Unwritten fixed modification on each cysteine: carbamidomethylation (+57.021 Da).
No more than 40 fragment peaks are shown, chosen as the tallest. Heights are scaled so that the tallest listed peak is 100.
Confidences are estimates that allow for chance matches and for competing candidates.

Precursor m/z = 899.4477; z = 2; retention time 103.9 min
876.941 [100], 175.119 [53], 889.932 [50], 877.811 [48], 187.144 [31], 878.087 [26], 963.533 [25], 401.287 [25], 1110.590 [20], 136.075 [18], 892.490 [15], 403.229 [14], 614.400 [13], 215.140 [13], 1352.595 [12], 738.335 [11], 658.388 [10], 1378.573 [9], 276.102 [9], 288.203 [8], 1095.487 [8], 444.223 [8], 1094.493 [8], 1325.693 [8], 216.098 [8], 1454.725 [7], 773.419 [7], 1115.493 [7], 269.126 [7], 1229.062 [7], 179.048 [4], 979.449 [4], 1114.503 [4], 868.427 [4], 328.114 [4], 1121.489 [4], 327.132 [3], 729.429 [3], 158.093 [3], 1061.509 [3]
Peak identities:
- imm(Y), 136.075
- y1-NH3, 158.093
- y1, 175.119
- a2, 187.144
- b2, 215.140
- y2, 288.203
- y5, 614.400
- y6, 729.429
- y7, 892.490
- y8, 963.533
- y9, 1110.590
- y11, 1325.693
- y12, 1454.725
Candidate peptides:
* TIEESQFAYDNLVIR - 90%
Modifications: none; Formula: C80H124N20O27; Calculated mass: 1796.8945 Da; Matched intensity: 35%

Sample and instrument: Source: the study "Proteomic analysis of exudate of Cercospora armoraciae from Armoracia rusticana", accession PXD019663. Organism of origin: Cercospora armoraciae. Sample conditions: material: hyphal exudate droplets; medium: potato dextrose agar; time: 20 days growth. Protease for the digest: trypsin. Acquisition instrument: Orbitrap Fusion Lumos.